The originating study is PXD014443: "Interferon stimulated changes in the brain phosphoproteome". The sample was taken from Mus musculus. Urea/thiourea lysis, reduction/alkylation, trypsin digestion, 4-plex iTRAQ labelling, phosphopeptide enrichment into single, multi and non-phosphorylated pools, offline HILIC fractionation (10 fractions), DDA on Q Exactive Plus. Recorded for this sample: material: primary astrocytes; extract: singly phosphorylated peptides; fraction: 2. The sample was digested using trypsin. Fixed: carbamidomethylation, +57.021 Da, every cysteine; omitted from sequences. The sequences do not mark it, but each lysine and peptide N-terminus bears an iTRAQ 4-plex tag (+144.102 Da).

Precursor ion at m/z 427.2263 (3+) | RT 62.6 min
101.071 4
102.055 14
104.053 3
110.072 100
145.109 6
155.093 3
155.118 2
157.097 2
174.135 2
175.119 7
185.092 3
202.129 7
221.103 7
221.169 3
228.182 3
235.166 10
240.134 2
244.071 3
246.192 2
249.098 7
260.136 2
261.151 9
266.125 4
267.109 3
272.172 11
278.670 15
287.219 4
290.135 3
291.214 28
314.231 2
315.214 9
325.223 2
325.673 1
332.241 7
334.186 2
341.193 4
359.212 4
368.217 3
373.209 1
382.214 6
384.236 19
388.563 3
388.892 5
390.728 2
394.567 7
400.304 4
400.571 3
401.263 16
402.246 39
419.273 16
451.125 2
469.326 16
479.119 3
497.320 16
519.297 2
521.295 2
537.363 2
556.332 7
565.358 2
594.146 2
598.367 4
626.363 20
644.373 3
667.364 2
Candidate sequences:
- GLS(ph)LEHQK [very high]
Theoretical neutral mass: 1278.6577 Da
Precursor mass error: -0.5 ppm
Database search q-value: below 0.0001
Protein's organism: Mus musculus
Precursor neutral mass: 1278.657 Da
Residues whose order the peaks leave open: S3-E5
Assignments: 110.072 -> H immonium, 402.246 -> y_2-NH3, 291.214 -> y_1, 626.363 -> b_5-H3PO4, 384.236 -> b_3-H3PO4, 497.320 -> b_4-H3PO4, 401.263 -> y_2-H2O, 419.273 -> y_2, 278.670 -> y_3^2+, 102.055 -> E immonium, 315.214 -> b_2, 394.567 -> precursor-H3PO4^3+, 249.098 -> internal-EH-H2O, 556.332 -> y_3, 202.129 -> b_1, 145.109 -> tag ion, 382.214 -> b_6-H3PO4^2+, 287.219 -> a_2, 266.125 -> internal-HQ, 101.071 -> Q immonium, 267.109 -> internal-EH, 390.728 -> y_5-H2O^2+, 174.135 -> a_1, 667.364 -> y_4-H2O, 334.186 -> y_4-H2O^2+